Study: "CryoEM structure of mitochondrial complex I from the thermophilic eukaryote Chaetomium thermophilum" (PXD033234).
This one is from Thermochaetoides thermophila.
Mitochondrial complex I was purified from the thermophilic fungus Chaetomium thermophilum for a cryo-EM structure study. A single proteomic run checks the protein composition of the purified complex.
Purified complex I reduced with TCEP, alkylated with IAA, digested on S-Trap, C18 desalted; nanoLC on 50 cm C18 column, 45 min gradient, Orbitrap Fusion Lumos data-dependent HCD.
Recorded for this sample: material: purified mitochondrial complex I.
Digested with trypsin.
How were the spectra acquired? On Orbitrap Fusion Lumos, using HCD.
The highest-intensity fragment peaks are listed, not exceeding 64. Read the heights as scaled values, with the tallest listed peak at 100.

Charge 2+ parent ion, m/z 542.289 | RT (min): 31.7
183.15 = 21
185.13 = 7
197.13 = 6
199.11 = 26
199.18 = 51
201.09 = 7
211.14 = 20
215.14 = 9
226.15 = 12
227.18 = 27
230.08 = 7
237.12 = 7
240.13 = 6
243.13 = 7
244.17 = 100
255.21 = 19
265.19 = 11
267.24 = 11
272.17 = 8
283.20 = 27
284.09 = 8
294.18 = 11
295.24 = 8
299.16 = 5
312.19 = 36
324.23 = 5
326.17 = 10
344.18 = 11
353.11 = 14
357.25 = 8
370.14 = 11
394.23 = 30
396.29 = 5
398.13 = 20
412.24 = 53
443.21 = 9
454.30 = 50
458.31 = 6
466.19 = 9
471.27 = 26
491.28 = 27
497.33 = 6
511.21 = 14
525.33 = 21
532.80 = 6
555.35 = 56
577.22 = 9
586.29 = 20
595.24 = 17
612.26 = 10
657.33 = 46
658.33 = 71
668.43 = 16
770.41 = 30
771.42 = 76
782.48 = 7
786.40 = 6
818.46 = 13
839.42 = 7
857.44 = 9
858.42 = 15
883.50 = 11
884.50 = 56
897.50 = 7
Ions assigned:
ion	m/z
y2-H2O	226.15
y2	244.17
b3-H2O	284.09
y3	357.25
b4-H2O	398.13
y4	454.30
b5-H2O	511.21
y5	555.35
b6-H2O	612.26
y6	668.43
y7	782.48
y8	897.50
Peptide: EGDNLTPLPK - 99%
Modified residues: none
Chemical formula: C47H78N12O17
Share of listed intensity explained: 24%
Backbone bonds with an ion: 7 of 9
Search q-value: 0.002
From protein: MARVEL domain-containing protein (CTHT_0065350, G0SG78)
Protein positions: 129-138
Measured neutral mass: 1082.563 Da
Another precursor seems to contribute: TPLLADAQPR [z=2] - b2 199.11, y2 272.17, b3 312.19, y4 471.27, y5 586.29, y6 657.33, y7 770.41, y8 883.50